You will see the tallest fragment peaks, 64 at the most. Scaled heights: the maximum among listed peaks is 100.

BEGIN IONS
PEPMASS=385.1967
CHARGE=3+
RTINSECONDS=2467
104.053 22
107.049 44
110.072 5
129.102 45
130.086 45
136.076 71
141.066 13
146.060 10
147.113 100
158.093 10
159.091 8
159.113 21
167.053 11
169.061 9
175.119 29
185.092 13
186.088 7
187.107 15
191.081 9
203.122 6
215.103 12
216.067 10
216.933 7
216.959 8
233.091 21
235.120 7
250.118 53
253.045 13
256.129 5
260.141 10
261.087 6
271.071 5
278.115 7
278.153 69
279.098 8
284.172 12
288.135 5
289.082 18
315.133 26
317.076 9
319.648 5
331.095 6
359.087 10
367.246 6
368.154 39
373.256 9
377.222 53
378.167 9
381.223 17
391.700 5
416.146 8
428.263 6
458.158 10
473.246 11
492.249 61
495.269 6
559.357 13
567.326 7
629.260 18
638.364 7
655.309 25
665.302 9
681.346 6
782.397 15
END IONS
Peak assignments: 147.113 -> y1, 284.172 -> y2, 381.223 -> y3, 495.269 -> y4, 681.346 -> y5, 782.397 -> y6, 391.700 -> y6^2, 186.088 -> b2, 129.102 -> y1-H2O, 130.086 -> y1-NH3, 169.061 -> b2-NH3, 158.093 -> a2, 110.072 -> imm(H), 159.091 -> imm(W)
First choice: ANSVTWNPHK - almost certain
Chemical formula: C51H76N16O15
Calculated mass: 1152.5676 Da
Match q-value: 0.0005
Precursor neutral mass: 1152.568 Da
Order not fixed by the main ion series: A1-N2, S3-V4

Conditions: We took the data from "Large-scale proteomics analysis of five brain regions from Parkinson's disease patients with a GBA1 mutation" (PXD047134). Sample from Homo sapiens. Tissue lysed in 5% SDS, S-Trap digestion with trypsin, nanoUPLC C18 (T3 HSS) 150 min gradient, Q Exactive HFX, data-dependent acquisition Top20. Experimental condition: material: brain tissue; clinical group: idiopathic Parkinson's disease. enzyme=trypsin. Ion dissociation was performed by HCD.